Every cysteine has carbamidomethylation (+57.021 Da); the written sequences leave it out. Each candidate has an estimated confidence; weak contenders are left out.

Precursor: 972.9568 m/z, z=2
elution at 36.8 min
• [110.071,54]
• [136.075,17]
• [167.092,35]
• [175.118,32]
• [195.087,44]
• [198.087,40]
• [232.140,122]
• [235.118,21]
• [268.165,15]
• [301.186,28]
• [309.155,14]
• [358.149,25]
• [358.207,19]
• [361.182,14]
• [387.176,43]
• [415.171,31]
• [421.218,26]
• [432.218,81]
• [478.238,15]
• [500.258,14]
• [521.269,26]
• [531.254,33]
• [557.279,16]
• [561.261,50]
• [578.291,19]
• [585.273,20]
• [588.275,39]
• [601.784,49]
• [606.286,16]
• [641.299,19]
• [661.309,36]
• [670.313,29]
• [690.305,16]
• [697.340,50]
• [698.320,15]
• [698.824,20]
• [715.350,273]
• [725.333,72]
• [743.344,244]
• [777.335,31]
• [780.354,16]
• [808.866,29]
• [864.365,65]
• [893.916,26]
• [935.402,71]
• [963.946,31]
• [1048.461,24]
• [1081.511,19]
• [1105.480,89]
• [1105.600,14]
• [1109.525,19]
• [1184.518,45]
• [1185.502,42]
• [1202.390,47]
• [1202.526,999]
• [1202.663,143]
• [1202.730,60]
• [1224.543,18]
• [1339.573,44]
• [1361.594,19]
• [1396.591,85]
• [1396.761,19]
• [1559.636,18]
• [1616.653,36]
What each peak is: 175.118 = y1 | 232.140 = y2 | 361.182 = y3 | 432.218 = y4 | 561.261 = y5 | 690.305 = y6 | 777.335 = y7 | 864.365 = y8 | 935.402 = y9 | 601.784 = y12++ | 670.313 = y13++ | 698.824 = y14++ | 780.354 = y15++ | 808.866 = y16++ | 893.916 = y18++ | 606.286 = b7 | 743.344 = b8 | 661.309 = y13-H2O++ | 198.087 = b3-H2O | 531.254 = b6-H2O | 588.275 = b7-H2O | 725.333 = b8-H2O | 578.291 = a7 | 715.350 = a8 | 963.946 = p-H2O++ | 268.165 = internal PGL | 358.149 = internal YGH | 415.171 = internal GYGH | 110.071 = imm H | 136.075 = imm Y
Matches:
#1 GTGLGYGHPGLASSEEAEGR (prob. 0.99)
Mods: none
Calculated mass: 1943.8973 Da
Matched intensity: 43%
Cleavages seen: 15 of 19
Order not fixed by the main ion series: G1-T2, G3-L4, P9-L11

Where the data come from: The sample was sourced from Homo sapiens. Experimental condition: clinical group: histologically normal; time: adult; material: CD8+ T cells; extract: basic reversed-phase peptide fractionation; method: basic reversed-phase fractionation, LTQ Orbitrap Elite; fraction: 27. Protease for the digest: trypsin. Fragmentation was done with HCD.